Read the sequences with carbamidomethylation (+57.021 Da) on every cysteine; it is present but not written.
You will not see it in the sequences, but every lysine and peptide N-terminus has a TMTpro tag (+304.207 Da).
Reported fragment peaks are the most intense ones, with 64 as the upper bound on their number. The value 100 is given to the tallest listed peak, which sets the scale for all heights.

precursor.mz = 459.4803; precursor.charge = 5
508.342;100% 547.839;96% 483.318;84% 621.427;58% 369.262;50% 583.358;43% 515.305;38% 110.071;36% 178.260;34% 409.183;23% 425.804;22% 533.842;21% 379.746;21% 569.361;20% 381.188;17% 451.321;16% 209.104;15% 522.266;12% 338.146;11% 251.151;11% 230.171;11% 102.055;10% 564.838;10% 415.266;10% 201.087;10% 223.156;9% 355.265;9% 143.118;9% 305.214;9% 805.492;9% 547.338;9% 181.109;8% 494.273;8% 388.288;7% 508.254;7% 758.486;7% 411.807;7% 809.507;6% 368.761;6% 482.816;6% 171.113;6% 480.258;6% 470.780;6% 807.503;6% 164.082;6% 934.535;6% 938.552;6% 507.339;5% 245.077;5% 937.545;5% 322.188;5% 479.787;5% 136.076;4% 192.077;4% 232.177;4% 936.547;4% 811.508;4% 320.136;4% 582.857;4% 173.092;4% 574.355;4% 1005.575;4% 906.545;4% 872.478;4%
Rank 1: KLDEAVAEAHLGK (99%)
PTMs: only the fixed ones | Calculated mass: 2292.3623 Da | Mass error: +1.2 ppm | Intensity explained: 74% | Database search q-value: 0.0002 | Residues the ladder does not order: none
Peak identities: 102.06 [E immonium]; 110.07 [H immonium]; 143.12 [AV-CO internal]; 171.11 [AV internal]; 173.09 [EA-CO internal]; 181.11 [AH-CO internal]; 201.09 [EA internal]; 209.10 [AH internal]; 223.16 [HL-CO internal]; 245.08 [DE internal]; 251.15 [HL internal]; 305.21 [tag ion]; 320.14 [EAH-H2O internal]; 322.19 [AHL internal]; 338.15 [EAH internal]; 369.26 [b1^2]; 379.75 [y4^2]; 409.18 [AEAH internal]; 415.27 [y5^2]; 425.80 [b2^2]; 451.32 [y1]; 470.78 [y6-H2O^2]; 479.79 [y6^2]; 483.32 [b3^2]; 508.34 [y2]; 515.31 [y7^2]; 547.84 [b4^2]; 564.84 [y8^2]; 574.36 [b5-H2O^2]; 583.36 [b5^2]; 621.43 [y3]; 758.49 [y4]

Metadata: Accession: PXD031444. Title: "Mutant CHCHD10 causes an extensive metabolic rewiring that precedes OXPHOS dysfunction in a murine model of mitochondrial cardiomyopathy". Species: Mus musculus. The sample: material: heart. Proteins were digested with trypsin. Instrument: Orbitrap Fusion Lumos; fragmentation: HCD.